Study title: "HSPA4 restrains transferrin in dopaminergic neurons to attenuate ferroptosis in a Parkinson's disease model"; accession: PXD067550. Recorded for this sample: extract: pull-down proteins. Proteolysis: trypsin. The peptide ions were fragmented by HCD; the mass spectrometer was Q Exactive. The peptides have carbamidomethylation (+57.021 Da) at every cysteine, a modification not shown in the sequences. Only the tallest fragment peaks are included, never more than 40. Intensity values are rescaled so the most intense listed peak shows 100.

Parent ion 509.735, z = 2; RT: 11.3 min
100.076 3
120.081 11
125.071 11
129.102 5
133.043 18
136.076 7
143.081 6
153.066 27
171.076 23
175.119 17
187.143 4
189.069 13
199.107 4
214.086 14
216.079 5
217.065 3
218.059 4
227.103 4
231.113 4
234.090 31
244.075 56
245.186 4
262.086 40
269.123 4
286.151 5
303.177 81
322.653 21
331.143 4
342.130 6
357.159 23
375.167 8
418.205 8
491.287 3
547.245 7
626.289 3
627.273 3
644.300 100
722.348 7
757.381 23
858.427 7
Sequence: CTLPEDQR
Confidence in the match: near certain, 99%
Mods: only the fixed ones | Formula: C40H67N13O16S | Theoretical neutral mass: 1017.4549 Da | Share of listed intensity explained: 74% | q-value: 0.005 | Precursor neutral mass: 1017.455 Da | Specificity: one end was not made by the enzyme | Residues the ladder does not order: none
Peak assignments:
* 133.043 = a1
* 175.119 = y1
* 199.107 = internal PE-CO
* 227.103 = internal PE
* 234.090 = a2
* 244.075 = b2-H2O
* 262.086 = b2
* 286.151 = y2-NH3
* 303.177 = y2
* 322.653 = y5^2
* 342.130 = internal PED
* 357.159 = b3-H2O
* 375.167 = b3
* 418.205 = y3
* 547.245 = y4
* 626.289 = y5-H2O
* 627.273 = y5-NH3
* 644.300 = y5
* 757.381 = y6
* 858.427 = y7